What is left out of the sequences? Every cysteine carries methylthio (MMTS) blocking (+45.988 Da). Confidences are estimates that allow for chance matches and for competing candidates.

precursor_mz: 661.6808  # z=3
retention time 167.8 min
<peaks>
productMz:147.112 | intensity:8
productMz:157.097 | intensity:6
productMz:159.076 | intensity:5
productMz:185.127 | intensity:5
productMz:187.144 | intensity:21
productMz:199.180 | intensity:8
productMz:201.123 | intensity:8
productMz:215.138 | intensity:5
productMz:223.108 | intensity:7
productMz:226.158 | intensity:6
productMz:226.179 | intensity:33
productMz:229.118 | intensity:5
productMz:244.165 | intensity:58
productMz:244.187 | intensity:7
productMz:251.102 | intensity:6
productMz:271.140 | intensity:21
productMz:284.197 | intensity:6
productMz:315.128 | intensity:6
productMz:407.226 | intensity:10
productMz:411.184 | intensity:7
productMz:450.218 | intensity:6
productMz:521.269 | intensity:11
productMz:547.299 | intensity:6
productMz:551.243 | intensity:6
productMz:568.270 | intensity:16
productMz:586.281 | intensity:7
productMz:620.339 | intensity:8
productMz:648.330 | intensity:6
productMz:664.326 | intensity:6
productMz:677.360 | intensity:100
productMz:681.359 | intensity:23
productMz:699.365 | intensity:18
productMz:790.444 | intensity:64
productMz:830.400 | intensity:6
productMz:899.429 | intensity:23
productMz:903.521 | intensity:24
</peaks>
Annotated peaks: 147.112 [y1 +K] | 244.165 [y2 +P] | 407.226 [y3 +Y] | 521.269 [y4 +N] | 620.339 [y5 +V] | 677.360 [y6 +G] | 790.444 [y7 +I] | 903.521 [y8 +L] | 315.128 [b3 +QAD] | 586.281 [b6 +IAS] | 699.365 [b7 +L] | 830.400 [b8 +M] | 411.184 [b4-NH3] | 568.270 [b6-H2O] | 681.359 [b7-H2O] | 899.429 [b9-H2O] | 157.097 [int GV] | 159.076 [int AS] | 185.127 [int IA] | 201.123 [int SL] | 223.108 [int SY-CO] | 229.118 [int DI] | 251.102 [int SY] | 271.140 [int GVN] | 284.197 [int LIG]
First choice: QADIASLMSYLIGVNYPK
Match confidence: very strong, 99%
Calculated monoisotopic mass: 1982.0183 Da
Mass error: +1.1 ppm
Share of listed intensity explained: 81%
Bonds covered: 12 of 17
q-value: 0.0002
Protein: GPI ethanolamine phosphate transferase 1 (MCD4, P36051)
Protein's organism: Saccharomyces cerevisiae
Order taken from the database: Q1-D3, I4-S6, S9-Y10

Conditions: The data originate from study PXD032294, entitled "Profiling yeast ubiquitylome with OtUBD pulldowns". The analysed material came from Saccharomyces cerevisiae. Experimental condition: material: whole cell lysate, affinity pulldown eluate; medium: YPD; time: mid-exponential phase. Digestion was done with trypsin. The instrument used was Q Exactive.